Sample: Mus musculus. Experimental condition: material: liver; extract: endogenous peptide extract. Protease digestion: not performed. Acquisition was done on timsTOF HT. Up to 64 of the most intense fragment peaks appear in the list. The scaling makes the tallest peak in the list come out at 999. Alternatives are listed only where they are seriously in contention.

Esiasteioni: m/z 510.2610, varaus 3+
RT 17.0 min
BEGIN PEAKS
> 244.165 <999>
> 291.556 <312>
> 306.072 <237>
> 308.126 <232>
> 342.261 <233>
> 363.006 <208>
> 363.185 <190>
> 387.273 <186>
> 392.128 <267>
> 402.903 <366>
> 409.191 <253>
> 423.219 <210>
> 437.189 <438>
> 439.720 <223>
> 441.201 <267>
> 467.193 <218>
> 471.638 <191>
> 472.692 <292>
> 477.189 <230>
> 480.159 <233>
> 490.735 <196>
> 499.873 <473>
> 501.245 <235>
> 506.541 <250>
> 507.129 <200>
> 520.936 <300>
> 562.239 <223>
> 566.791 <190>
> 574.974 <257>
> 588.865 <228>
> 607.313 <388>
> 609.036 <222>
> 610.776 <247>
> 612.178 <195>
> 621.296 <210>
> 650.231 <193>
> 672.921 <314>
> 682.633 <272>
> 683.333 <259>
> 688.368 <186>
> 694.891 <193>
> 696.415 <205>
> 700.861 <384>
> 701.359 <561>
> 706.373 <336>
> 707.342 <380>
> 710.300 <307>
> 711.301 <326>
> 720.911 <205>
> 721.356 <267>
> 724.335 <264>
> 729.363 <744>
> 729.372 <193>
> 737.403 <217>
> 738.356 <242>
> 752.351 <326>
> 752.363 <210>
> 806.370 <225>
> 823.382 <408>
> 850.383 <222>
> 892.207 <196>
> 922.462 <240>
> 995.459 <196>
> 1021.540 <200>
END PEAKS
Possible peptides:
1. AGGQGHAMIVEAYPK (confidence 99%)
Molecular formula: C67H105N19O20S
Calculated mass: 1527.7504 Da
Share of listed intensity explained: 29%
Backbone bonds with an ion: 7 of 14
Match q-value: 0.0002
From protein: Trifunctional enzyme subunit beta, mitochondrial (Hadhb, Q99JY0)
Location: 461-475
Ions assigned: {"244.165": "y2", "562.239": "b7-NH3", "607.313": "y5", "688.368": "y6-H2O", "700.861": "y13^2", "701.359": "y13^2 M+1", "706.373": "y6", "710.300": "b8", "729.363": "y14^2", "806.370": "b9-NH3", "823.382": "b9", "922.462": "b10", "1021.540": "y9"}